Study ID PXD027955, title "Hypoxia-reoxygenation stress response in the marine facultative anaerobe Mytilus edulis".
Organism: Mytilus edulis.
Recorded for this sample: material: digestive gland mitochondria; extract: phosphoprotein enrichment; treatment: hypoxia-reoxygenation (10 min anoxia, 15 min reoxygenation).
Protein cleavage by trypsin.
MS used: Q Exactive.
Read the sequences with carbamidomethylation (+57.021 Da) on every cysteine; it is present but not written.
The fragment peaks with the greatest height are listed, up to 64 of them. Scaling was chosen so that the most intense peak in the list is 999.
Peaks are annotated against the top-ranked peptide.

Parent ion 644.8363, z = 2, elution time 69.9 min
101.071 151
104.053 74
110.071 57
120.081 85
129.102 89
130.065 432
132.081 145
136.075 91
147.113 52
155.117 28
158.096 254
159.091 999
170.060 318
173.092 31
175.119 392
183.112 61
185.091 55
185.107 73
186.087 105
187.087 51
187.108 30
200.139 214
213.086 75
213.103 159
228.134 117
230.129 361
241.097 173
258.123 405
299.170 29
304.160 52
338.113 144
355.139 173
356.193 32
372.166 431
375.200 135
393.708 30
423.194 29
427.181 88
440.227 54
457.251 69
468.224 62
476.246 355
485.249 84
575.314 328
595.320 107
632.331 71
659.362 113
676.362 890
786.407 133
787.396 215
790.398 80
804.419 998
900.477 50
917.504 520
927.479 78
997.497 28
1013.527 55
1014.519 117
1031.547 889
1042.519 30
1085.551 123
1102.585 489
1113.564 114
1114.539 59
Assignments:
y1 +R	175.119
y2 +E	304.160
y3 +A	375.200
y4 +T	476.246
y5 +V	575.314
y6 +T	676.362
y7 +Q	804.419
y8 +L	917.504
y9 +N	1031.547
y10 +A	1102.585
b2 +WA	258.123
b3 +N	372.166
b4 +L	485.249
y7-H2O	786.407
y7-NH3	787.396
y7-H2O^2+	393.708
y8-NH3	900.477
y9-H2O	1013.527
y9-NH3	1014.519
y10-NH3	1085.551
b3-NH3	355.139
b4-NH3	468.224
a2	230.129
internal TA	173.092
internal AN	186.087
internal NL-CO	200.139
internal NL	228.134
internal ANL	299.170
internal NLQ	356.193
Imm-Q	101.071
Imm-W	159.091
Ranking: {"WANLQTVTAER": "high, 99%"}
Modifications: none; Theoretical neutral mass: 1287.6571 Da; Error: +0.7 ppm; Matched intensity: 73%; Bonds covered: 10 of 10; Source protein: SPTA (MEDL_68691, A0A8S3VPY6); Protein positions: 1199-1209; Protein's organism: Mytilus edulis; Residues the ladder does not order: none